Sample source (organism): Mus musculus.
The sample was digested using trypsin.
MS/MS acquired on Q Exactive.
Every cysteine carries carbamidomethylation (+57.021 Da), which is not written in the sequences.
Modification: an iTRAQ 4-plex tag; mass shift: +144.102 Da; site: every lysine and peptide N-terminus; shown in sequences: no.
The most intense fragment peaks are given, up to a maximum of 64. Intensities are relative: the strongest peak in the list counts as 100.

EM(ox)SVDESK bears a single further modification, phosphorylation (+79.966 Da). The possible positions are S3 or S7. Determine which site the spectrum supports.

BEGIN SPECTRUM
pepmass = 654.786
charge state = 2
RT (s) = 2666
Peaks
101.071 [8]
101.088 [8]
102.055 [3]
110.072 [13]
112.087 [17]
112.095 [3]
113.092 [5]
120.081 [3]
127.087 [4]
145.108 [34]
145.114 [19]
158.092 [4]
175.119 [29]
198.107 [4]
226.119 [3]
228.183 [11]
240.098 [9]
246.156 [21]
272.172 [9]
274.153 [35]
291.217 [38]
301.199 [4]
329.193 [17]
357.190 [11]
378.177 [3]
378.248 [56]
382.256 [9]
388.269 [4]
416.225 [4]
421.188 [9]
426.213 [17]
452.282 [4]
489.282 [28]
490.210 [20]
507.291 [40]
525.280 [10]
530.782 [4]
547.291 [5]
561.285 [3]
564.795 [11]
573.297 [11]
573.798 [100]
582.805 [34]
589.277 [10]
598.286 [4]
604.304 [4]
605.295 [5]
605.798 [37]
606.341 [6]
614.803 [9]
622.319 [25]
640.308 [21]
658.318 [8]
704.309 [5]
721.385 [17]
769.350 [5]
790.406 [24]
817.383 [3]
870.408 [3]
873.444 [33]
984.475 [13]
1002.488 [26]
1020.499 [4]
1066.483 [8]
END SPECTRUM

EM(ox)S(ph)VDESK, modified at S3. There is a fit between y2 at 378.248, y3 at 507.291 and y4 at 622.319 and S3, and none between y2 at 378.248, y3 at 507.291 and y4 at 622.319 and S7.

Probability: 99%
Matched peaks: imm. E at 102.055 | cleaved tag at 145.108 | a1 at 246.156 | b1 at 274.153 | y1 at 291.217 | b2-CH4SO at 357.190 | y2 at 378.248 | b2 at 421.188 | y3-H2O at 489.282 | b3-H3PO4 at 490.210 | y3 at 507.291 | b4-H3PO4 at 589.277 | y4-H2O at 604.304 | y4-NH3 at 605.295 | precursor-H3PO4 2+ at 605.798 | y4 at 622.319 | b5-H3PO4 at 704.309 | y5 at 721.385 | y6-H3PO4 at 790.406